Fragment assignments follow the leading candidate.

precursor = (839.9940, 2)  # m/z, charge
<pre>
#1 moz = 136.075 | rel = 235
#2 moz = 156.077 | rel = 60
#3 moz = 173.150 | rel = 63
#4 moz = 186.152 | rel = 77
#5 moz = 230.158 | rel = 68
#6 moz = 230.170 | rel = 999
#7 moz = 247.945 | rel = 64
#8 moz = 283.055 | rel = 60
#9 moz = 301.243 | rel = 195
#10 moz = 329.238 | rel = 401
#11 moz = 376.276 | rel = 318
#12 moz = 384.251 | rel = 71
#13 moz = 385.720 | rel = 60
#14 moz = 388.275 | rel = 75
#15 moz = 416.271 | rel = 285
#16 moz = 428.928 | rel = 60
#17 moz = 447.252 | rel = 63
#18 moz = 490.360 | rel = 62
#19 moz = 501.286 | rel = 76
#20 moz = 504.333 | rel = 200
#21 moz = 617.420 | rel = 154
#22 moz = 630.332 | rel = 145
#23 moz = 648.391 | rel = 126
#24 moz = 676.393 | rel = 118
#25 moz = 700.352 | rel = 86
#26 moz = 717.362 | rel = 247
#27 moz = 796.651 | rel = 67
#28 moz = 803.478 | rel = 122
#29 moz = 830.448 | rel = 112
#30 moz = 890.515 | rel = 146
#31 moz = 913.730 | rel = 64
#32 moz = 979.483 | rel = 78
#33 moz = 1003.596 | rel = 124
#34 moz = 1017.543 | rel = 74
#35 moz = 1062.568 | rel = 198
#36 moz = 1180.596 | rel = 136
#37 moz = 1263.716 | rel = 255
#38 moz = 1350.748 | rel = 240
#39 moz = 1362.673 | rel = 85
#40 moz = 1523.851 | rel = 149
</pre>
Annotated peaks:
intact tag	230.17
b1	329.24
y1	376.28
b2	416.27
y9	1263.72
y10	1350.75
immonium Y	136.08
y2	504.33
b8	1062.57
a1	301.24
y3	617.42
y6	890.52
a4	648.39
y7	1003.60
y5	803.48
b4	676.39
a2	388.28
What it could be:
#1 (tmt)-VSPYLSGEIQK(tmt) 0.99
Mods: a TMT 6/10/11-plex tag on the N-terminus and a TMT 6/10/11-plex tag on K11; Chemical formula: C71[13C]8H129N15[15N]2O22; Theoretical neutral mass: 1677.9707 Da; Explained intensity: 67%; Cleavages seen: 8 of 10; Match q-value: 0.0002; Protein: Interferon induced protein 35 (IFI35, A0A8C0RAJ1); Residues: 211-221; Taxon: Canis lupus; Order not shown by the fragments: P3-Y4, G7-E8

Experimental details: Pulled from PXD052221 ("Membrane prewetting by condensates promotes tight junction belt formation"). Taxon: Canis lupus familiaris. APEX2 biotin-phenol labelling, SP3 digestion with trypsin, TMT10plex labelling, high-pH fractionation into 6 fractions, nanoLC on Orbitrap Fusion Lumos, data-dependent acquisition. Sample conditions: strain: MDCK-II. Cleaved with trypsin. Mass spectrometer: Orbitrap Fusion Lumos.